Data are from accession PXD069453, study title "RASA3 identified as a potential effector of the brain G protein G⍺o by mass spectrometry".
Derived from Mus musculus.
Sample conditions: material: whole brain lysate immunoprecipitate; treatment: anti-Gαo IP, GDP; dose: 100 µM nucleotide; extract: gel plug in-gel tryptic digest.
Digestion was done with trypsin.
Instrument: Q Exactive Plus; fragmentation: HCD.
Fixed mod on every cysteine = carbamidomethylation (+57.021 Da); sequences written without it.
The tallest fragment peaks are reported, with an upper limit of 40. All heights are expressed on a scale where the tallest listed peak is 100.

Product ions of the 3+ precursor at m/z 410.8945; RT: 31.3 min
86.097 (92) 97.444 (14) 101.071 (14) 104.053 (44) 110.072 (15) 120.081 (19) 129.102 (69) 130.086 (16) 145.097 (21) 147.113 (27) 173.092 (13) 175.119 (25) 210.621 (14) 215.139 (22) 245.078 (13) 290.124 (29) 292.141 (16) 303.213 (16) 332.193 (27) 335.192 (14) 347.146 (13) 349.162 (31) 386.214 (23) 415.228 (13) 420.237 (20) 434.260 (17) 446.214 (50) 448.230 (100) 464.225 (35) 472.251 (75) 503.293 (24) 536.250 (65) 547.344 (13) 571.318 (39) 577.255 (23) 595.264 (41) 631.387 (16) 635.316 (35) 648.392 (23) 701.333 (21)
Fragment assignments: y1 175.119 | y2 303.213 | y4 503.293 | y5 631.387 | y3-NH3 415.228 | a2 215.139 | imm(L/I) 86.097
ID: IEDELKAEKR [90%]
Mods: none; Explained intensity: 17%; Backbone bonds with an ion: 4 of 9; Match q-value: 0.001; Order taken from the database: I1-L5, A7-E8